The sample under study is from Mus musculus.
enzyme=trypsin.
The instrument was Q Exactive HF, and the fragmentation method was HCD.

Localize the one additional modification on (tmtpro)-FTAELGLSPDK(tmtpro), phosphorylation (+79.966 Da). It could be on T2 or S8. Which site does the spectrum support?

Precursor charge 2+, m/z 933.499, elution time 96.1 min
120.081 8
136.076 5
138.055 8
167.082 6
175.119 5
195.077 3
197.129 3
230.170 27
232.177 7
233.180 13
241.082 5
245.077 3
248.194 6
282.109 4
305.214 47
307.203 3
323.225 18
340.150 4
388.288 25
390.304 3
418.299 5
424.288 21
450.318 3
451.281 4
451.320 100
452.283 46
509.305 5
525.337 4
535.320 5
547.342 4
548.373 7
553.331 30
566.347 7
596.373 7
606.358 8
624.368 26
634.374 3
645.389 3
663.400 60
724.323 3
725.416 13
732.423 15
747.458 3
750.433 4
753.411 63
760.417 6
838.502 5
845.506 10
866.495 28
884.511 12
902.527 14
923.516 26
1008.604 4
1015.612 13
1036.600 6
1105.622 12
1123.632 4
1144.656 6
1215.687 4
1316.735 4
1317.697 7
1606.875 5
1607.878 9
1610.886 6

S8 is the modified position, so the peptide reads (tmtpro)-FTAELGLS(ph)PDK(tmtpro). Agreement with b(2) at 553.331, b(4) at 753.411 and b(5) at 866.495 is found for S8 but not for T2.

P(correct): 99%
Interpreted peaks:
immonium F: 120.081
whole tag: 305.214
a(1): 424.288
y(1): 451.320
b(1): 452.283
a(2): 525.337
b(2)-H2O: 535.320
b(2): 553.331
y(2): 566.347
a(3): 596.373
b(3)-H2O: 606.358
b(3): 624.368
y(3)-H2O: 645.389
y(3): 663.400
a(4): 725.416
y(4)-H3PO4: 732.423
b(4): 753.411
a(5): 838.502
y(5)-H3PO4: 845.506
b(5): 866.495
precursor-H3PO4 2+: 884.511
y(6)-H3PO4: 902.527
b(6): 923.516
a(7): 1008.604
y(7)-H3PO4: 1015.612
b(7): 1036.600
b(8)-H3PO4: 1105.622
y(8)-H3PO4: 1144.656
y(9)-H3PO4: 1215.687
y(10)-H3PO4: 1316.735
b(10)-H3PO4: 1317.697